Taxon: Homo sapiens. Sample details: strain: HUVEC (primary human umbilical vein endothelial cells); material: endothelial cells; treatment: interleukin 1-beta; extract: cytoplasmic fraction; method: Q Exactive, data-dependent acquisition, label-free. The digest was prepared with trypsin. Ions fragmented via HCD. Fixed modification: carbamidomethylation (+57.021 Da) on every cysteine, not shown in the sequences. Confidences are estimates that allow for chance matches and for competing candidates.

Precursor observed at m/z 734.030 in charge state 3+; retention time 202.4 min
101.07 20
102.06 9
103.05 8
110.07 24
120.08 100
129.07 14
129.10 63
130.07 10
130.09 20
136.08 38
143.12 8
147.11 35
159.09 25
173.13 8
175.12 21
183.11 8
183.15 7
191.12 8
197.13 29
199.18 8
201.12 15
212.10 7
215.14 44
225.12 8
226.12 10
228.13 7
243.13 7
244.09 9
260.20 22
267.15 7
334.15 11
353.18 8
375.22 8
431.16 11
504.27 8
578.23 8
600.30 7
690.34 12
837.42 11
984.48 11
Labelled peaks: 101.07 -> immonium Q | 102.06 -> a1 | 120.08 -> immonium F | 129.10 -> y1-18 | 130.09 -> y1-17 | 147.11 -> y1 | 159.09 -> immonium W | 215.14 -> a2 | 225.12 -> b2-18 | 243.13 -> b2 | 244.09 -> internal QD | 260.20 -> y2 | 334.15 -> internal FW | 353.18 -> b3-18 | 375.22 -> y3 | 431.16 -> internal WED | 504.27 -> y4 | 578.23 -> internal FWED | 837.42 -> y6 | 984.48 -> y7
Proposed sequence: EIQDKLDQM[+15.9949]VFFWEDIK (99%)
Explained intensity: 63% | Precursor neutral mass: 2199.068 Da | Stretches of unproven order: E1-I2, Q3-V10, F12-W13